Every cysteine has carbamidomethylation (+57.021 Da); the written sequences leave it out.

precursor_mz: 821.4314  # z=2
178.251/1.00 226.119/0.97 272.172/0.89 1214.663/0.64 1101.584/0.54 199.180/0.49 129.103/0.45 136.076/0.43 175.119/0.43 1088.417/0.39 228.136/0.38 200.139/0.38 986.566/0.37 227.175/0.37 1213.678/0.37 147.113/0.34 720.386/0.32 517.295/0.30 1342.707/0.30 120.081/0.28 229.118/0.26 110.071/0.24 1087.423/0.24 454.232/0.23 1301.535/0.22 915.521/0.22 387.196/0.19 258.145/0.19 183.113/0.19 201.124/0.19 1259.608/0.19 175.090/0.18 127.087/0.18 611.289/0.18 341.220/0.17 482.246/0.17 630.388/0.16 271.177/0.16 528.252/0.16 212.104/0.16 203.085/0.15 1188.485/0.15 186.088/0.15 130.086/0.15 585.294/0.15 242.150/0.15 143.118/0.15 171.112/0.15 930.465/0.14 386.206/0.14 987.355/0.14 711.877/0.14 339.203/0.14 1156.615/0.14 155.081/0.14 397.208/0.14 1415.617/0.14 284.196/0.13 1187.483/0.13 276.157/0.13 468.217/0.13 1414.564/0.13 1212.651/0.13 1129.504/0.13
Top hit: MAPQLDAGDIILQEK 99%
Elemental formula: C71H120N18O24S; Error: +2.4 ppm
Peak assignments: 129.103 = y1-H2O; 130.086 = y1-NH3; 147.113 = y1; 175.090 = a2; 203.085 = b2; 258.145 = y2-H2O; 276.157 = y2; 339.203 = int. PQL; 386.206 = y3-H2O; 454.232 = int. PQLD; 517.295 = y4; 630.388 = y5; 711.877 = y13-NH3++; 720.386 = y13++; 915.521 = y8; 986.566 = y9; 1101.584 = y10; 1214.663 = y11; 1342.707 = y12

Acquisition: The sample was sourced from Moorella thermoacetica ATCC 39073. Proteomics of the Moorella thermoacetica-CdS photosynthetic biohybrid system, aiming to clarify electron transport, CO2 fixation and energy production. Sample details: strain: ATCC 39073. The peptides result from digestion with trypsin. Recorded with HCD fragmentation (instrument: Orbitrap Fusion Lumos).